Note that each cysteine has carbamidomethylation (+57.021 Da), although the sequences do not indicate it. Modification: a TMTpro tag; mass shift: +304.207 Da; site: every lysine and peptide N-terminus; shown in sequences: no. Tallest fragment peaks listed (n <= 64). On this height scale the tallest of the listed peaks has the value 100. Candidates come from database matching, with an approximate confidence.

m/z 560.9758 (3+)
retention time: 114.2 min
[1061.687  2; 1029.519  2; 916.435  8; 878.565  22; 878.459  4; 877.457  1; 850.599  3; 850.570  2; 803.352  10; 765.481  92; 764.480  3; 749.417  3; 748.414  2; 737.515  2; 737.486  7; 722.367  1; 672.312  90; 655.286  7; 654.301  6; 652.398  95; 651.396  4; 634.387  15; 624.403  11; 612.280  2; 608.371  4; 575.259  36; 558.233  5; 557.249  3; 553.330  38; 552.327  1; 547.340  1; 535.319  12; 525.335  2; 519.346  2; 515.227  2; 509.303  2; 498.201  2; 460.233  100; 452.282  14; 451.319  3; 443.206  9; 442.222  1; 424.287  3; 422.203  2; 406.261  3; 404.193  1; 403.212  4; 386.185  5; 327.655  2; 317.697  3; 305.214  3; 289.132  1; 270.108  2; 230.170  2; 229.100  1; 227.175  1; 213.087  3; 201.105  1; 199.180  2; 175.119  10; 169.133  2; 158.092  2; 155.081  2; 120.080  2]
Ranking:
1) FTVLLMPN[Deamidated]GPMR [99%]
Modifications: deamidation on N8 | Calculated mass: 1679.9064 Da | Matched intensity: 90% | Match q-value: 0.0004 | Protein match: Proliferation-associated protein 2G4 (Pa2g4, P50580) | Residues: 321-332 | Taxon: Mus musculus | Neutral mass: 1679.906 Da
Annotation: {"120.080": "F immonium", "155.081": "internal-GP", "158.092": "y1-NH3", "175.119": "y1", "199.180": "internal-LL-CO", "201.105": "internal-MP-CO", "213.087": "internal-PN[Deamidated]", "227.175": "internal-LL", "229.100": "internal-MP", "270.108": "internal-PN[Deamidated]G", "289.132": "y2-NH3", "305.214": "whole tag", "386.185": "y3-NH3", "403.212": "y3", "424.287": "a1", "442.222": "y4-H2O", "443.206": "y4-NH3", "452.282": "b1", "460.233": "y4", "498.201": "internal-PN[Deamidated]GPM", "525.335": "a2", "535.319": "b2-H2O", "553.330": "b2", "558.233": "y5-NH3", "575.259": "y5", "624.403": "a3", "634.387": "b3-H2O", "652.398": "b3", "655.286": "y6-NH3", "672.312": "y6", "737.486": "a4", "765.481": "b4", "803.352": "y7", "850.570": "a5", "878.565": "b5", "916.435": "y8", "1029.519": "y9"}

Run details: The sample was taken from Mus musculus. Sample conditions: material: chondrocytes; extract: total protein (unenriched); fraction: 10. Proteolytic enzyme: trypsin. Recorded on Orbitrap Fusion Lumos.